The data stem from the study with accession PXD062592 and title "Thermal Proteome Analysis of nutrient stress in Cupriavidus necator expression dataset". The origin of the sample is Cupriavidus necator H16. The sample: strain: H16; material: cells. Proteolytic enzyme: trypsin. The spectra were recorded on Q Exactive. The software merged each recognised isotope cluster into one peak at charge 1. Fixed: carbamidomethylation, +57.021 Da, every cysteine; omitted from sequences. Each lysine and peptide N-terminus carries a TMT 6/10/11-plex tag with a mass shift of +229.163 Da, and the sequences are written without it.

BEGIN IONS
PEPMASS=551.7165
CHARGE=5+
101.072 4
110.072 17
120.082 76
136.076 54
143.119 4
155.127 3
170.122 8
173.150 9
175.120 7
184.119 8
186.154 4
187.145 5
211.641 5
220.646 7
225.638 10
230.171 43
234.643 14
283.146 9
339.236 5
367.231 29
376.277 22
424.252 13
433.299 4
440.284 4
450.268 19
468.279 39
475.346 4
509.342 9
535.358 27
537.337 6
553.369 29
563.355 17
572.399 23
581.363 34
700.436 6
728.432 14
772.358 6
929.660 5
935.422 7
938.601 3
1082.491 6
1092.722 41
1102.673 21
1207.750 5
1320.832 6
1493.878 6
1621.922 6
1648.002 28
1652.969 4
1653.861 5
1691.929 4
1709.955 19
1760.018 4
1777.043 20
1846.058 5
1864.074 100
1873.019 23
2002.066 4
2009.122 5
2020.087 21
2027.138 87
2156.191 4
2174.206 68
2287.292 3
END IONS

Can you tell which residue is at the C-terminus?
Lysine, i.e. K.

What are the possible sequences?
HTLFYSEGNRLDYKPVK (prob. 0.99)

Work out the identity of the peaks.
imm H (110.072), imm F (120.082), imm Y (136.076), b1++ (184.119), b2-H2O++ (225.638), cleaved tag (230.171), b2++ (234.643), a1 (339.236), b1 (367.231), y1 (376.277), a2 (440.284), b2-H2O (450.268), b2 (468.279), y2 (475.346), a3 (553.369), b3-H2O (563.355), y3 (572.399), b3 (581.363), a4 (700.436), b4 (728.432), y4 (929.660), y5 (1092.722), y6 (1207.750), y7 (1320.832), y10 (1648.002), y11-NH3 (1760.018), y11 (1777.043), y12-H2O (1846.058), y12 (1864.074), y13-H2O (2009.122), y13 (2027.138), y14-H2O (2156.191), y14 (2174.206), y15 (2287.292)

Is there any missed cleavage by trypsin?
1 found, after R10.

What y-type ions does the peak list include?
y1, y2, y3, y4, y5, y6, y7, y10, y11, y12, y13, y14 and y15.

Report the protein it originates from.
Succinate dehydrogenase flavoprotein subunit (sdhA, Q0K8F9), residues 560 to 576.

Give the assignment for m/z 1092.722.
The peak at m/z 1092.722 comes from y5, that is, the last 5 residues (YKPVK), charge 1+.